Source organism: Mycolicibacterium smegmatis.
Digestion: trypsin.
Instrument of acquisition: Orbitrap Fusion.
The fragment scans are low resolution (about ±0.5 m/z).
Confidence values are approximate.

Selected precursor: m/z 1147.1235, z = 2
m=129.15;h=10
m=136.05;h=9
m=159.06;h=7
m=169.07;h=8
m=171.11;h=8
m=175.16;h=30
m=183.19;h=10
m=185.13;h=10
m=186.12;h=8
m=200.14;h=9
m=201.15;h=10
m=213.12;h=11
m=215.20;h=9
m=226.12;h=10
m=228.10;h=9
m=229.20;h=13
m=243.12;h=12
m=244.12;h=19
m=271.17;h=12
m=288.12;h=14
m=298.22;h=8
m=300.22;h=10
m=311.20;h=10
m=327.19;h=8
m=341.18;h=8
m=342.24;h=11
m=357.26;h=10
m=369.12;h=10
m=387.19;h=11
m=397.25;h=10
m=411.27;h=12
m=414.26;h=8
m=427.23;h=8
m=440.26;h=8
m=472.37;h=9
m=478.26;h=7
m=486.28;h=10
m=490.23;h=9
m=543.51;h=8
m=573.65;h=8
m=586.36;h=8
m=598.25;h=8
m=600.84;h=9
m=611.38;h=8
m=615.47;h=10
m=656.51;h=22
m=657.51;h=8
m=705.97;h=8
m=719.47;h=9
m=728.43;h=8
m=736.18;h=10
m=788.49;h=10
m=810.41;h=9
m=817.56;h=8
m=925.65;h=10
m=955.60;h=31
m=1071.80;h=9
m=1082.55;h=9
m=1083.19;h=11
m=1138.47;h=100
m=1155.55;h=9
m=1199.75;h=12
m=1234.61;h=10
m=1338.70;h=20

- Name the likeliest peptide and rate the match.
  ELLAGPIERDEDVAEALALLR
Confidence in the match: firm
Next best: none

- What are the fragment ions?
  175.16 y1; 288.12 y2; 472.37 y4; 656.51 y6; 955.60 y9; 1199.75 y11; 736.18 y13++; 1082.55 y20++; 243.12 b2; 427.23 b4; 1338.70 b12; 719.47 b13++; 271.17 y2-NH3; 215.20 a2; 1138.47 p-H2O++; 657.51 y6 iso1

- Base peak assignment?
  At m/z 1138.47 the ion is p-H2O++, which denotes the whole peptide after loss of water.

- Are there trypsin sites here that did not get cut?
  Missed sites: 1, after R9.

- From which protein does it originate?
  Bifunctional short chain isoprenyl diphosphate synthase (MSMEG_1133, A0QRI9), residues 262 to 282; it is shared, with other genes numbering 1.